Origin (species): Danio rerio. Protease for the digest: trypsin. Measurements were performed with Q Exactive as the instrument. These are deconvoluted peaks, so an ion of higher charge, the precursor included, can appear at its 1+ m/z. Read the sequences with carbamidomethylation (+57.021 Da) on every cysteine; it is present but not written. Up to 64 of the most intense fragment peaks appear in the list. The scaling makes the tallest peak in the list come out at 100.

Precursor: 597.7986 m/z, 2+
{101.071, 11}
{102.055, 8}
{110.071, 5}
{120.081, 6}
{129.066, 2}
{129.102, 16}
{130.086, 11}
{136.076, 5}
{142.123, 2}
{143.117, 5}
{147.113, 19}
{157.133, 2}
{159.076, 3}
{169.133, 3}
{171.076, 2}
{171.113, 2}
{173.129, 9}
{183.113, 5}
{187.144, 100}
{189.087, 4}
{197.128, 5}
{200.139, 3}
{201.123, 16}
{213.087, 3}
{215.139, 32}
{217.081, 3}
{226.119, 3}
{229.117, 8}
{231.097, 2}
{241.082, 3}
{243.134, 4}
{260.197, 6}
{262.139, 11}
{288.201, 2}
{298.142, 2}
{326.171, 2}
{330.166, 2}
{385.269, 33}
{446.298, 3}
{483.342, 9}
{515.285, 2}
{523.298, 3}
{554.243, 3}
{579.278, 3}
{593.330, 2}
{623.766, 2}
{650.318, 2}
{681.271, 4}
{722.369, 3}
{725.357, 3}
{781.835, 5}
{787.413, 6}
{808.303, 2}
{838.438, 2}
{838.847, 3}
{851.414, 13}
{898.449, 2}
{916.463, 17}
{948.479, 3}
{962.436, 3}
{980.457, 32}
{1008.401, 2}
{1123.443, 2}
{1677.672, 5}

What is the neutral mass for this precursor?
Subtract 1.00728 from the m/z and multiply the result by 2: 1193.583 Da.

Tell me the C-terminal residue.
Lysine, K.

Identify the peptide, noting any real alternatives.
TLEEEM[Oxidation]SVIK [near certain]

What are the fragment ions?
- 102.055: Imm-E
- 129.102: y1-H2O
- 130.086: y1-NH3
- 147.113: y1
- 187.144: a2
- 197.128: b2-H2O
- 215.139: b2
- 243.134: int. LE
- 260.197: y2
- 326.171: b3-H2O
- 446.298: y4
- 593.330: y5
- 722.369: y6
- 787.413: y7-CH4SO
- 851.414: y7
- 916.463: y8-CH4SO
- 962.436: y8-H2O
- 980.457: y8

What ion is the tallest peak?
mz=187.144; ion=a2; description=the first 2 residues (TL), charge 1+, minus CO

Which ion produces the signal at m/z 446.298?
The ion at m/z 446.298 is y4, corresponding to the last 4 residues (SVIK), charge 1+.

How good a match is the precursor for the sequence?
A theoretical m/z of 597.7998 puts the error at -1.9 ppm.

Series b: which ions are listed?
b2.